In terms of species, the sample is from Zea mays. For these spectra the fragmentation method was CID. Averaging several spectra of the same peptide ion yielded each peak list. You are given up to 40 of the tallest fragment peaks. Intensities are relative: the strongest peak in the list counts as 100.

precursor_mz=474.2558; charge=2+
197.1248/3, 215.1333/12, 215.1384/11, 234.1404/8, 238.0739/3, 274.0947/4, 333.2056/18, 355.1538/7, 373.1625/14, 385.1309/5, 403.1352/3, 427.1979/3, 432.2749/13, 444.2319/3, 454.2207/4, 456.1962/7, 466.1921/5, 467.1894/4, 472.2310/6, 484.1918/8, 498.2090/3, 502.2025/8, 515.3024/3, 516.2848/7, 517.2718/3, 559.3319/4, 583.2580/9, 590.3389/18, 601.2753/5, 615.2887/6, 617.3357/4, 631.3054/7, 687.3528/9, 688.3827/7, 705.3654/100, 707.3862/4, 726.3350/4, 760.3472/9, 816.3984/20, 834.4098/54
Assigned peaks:
234.1404: y2
333.2056: y3
432.2749: y4
590.3389: y6
705.3654: y7
834.4098: y8
615.2887: b6
687.3528: y7-H2O
816.3984: y8-H2O
498.2090: b5-H2O
215.1384: a2
274.0947: internal-DGT
373.1625: internal-DGTV
403.1352: internal-EDGT
Suggested sequence: LEDGTVVSK - very high
Mods: none | Calculated monoisotopic mass: 946.4971 Da | Explained intensity: 66% | Order not fixed by the main ion series: G4-T5, S8-K9